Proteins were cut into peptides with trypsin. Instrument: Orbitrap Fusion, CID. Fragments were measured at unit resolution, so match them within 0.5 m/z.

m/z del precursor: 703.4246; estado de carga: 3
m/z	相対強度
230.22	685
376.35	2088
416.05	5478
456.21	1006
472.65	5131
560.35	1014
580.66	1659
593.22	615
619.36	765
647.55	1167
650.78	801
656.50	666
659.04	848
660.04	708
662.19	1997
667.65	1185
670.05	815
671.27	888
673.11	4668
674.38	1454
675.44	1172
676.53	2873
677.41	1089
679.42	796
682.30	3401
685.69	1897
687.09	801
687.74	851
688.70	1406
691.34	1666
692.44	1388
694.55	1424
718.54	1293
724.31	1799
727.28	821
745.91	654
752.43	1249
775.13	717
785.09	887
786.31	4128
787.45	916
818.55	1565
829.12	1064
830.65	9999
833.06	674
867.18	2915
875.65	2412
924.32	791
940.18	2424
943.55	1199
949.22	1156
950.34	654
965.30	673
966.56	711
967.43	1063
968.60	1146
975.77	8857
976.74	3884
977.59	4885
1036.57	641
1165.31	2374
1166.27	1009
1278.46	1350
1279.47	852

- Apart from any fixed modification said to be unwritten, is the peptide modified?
  Yep: a TMT 6/10/11-plex tag on the N-terminus, a TMT 6/10/11-plex tag on K11 and a TMT 6/10/11-plex tag on K12.

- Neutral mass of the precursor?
  2107.252 Da, where the mass equals 3 times (m/z − 1.00728).

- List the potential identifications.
  1. (tmt)-ENSLLYSEIPK(tmt)K(tmt) 99%

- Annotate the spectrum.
  376.35 (y1) | 416.05 (y3^2) | 472.65 (y4^2) | 560.35 (b3) | 580.66 (y6^2) | 662.19 (y7^2) | 673.11 (b4) | 679.42 (b10-18^2) | 688.70 (b10^2) | 718.54 (y8^2) | 775.13 (y9^2) | 786.31 (b5) | 787.45 (b5+i) | 818.55 (y10^2) | 830.65 (y3) | 867.18 (b11^2 or y11-17^2) | 875.65 (y11^2) | 943.55 (y4) | 949.22 (b6) | 950.34 (b6+i) | 1036.57 (b7) | 1165.31 (b8) | 1166.27 (b8+i) | 1278.46 (b9) | 1279.47 (b9+i)

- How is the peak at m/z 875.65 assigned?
  Ion y11^2 is the peak at m/z 875.65: the last 11 residues (NSLLYSEIPKK), charge 2+.

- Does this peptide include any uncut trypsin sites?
  1, C-terminal to K11.